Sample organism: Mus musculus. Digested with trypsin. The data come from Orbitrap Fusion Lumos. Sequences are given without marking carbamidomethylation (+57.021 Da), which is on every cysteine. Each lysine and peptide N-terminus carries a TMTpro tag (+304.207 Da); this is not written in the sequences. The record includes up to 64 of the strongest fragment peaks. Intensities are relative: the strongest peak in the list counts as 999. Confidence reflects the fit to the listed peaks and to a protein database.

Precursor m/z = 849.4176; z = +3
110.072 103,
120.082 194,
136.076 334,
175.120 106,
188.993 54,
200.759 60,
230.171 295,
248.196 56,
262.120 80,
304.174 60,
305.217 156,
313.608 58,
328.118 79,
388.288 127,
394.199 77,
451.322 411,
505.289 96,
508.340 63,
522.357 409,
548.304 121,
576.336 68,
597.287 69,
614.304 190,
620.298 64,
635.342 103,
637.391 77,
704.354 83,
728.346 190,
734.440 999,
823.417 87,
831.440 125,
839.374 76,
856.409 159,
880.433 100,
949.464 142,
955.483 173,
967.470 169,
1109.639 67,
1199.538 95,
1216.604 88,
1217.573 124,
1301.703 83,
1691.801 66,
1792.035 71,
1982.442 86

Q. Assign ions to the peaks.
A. y1 175.120; y5 614.304; y6 728.346; y7 856.409; y8 955.483; y10 1216.604; b2 548.304; b3 635.342; b5 823.417; b6 880.433; b7 967.470; b9 1217.573; y5-NH3 597.287; y7-NH3 839.374; b4-H2O 704.354; b7-H2O 949.464; b9-H2O 1199.538; imm(F) 120.082; imm(Y) 136.076; tag ion 305.217

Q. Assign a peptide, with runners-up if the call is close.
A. QDSSTGSYSINFVQNPNNNR (almost certain)

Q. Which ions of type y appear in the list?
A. y1, y5, y6, y7, y8 and y10.

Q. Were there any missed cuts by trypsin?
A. Missed cleavages: none.